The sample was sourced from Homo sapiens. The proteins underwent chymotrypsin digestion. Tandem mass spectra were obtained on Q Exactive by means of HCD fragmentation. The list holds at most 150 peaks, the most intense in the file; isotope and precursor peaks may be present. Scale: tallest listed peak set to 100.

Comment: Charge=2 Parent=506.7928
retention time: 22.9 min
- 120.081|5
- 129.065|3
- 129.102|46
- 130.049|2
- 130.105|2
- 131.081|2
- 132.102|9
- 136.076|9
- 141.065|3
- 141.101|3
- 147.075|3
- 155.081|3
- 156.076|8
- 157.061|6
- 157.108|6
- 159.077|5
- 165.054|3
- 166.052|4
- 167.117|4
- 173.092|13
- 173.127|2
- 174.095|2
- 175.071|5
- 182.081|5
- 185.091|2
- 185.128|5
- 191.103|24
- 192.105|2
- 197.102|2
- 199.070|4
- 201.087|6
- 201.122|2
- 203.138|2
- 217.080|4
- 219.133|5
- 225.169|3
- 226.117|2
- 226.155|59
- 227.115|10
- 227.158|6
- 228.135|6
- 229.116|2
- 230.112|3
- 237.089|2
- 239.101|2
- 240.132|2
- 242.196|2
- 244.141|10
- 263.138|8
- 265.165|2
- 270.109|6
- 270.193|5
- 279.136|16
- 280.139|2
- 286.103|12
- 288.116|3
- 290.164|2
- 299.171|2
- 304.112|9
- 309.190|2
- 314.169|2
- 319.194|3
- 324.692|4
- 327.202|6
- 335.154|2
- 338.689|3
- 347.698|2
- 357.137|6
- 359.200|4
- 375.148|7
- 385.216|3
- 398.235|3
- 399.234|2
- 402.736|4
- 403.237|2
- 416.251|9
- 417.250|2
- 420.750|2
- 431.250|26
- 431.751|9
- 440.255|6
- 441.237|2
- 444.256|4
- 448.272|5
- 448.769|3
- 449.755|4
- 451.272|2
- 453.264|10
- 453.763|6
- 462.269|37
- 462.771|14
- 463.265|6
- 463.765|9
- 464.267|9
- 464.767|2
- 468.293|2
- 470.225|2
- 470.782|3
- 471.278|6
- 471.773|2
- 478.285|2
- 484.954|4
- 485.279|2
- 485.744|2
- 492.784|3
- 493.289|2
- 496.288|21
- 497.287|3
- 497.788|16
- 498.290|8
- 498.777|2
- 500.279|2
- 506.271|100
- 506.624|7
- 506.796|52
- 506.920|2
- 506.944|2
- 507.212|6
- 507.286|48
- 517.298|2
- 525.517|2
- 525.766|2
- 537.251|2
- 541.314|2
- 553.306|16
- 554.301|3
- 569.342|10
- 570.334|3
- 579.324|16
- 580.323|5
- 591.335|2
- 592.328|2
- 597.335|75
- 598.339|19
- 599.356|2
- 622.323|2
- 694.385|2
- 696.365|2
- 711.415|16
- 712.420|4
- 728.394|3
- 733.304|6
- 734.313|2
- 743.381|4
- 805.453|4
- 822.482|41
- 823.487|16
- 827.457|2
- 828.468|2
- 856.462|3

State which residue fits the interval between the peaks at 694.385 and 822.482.
A residue mass of 128.095, that of lysine (K), matches the observed gap of 128.097.

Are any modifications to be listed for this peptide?
No, nothing to report.

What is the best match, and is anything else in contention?
1. RLPETPKTA, probability 99%

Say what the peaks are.
m/z 191.103: y2+ +TA
m/z 319.194: y3+ +K
m/z 416.251: y4+ +P
m/z 517.298: y5+ +T
m/z 270.193: b2+ +RL
m/z 496.288: b4+ +PE
m/z 597.335: b5+ +T
m/z 299.171: b5++
m/z 694.385: b6+ +P
m/z 347.698: b6++
m/z 822.482: b7+ +K
m/z 462.269: b8++ +T
m/z 173.092: y2-H2O+
m/z 398.235: y4-H2O+
m/z 240.132: b4-NH3++
m/z 579.324: b5-H2O+
m/z 290.164: b5-H2O++
m/z 338.689: b6-H2O++
m/z 805.453: b7-NH3+
m/z 402.736: b7-H2O++
m/z 453.264: b8-H2O++
m/z 242.196: a2+
m/z 468.293: a4+
m/z 569.342: a5+
m/z 497.788: p-H2O++
m/z 506.796: p++
m/z 309.190: int TPK-H2O
m/z 327.202: int TPK
m/z 441.237: int LPET
m/z 174.095: y2-H2O+ iso1
m/z 192.105: y2+ iso1
m/z 403.237: b7-H2O++ iso1
m/z 417.250: y4+ iso1
m/z 453.763: b8-H2O++ iso1
m/z 462.771: b8++ iso1
m/z 497.287: b4+ iso1
m/z 498.290: p-H2O++ iso1
m/z 580.323: b5-H2O+ iso1
m/z 598.339: b5+ iso1
m/z 823.487: b7+ iso1

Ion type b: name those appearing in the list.
b2, b4, b5, b6, b7 and b8.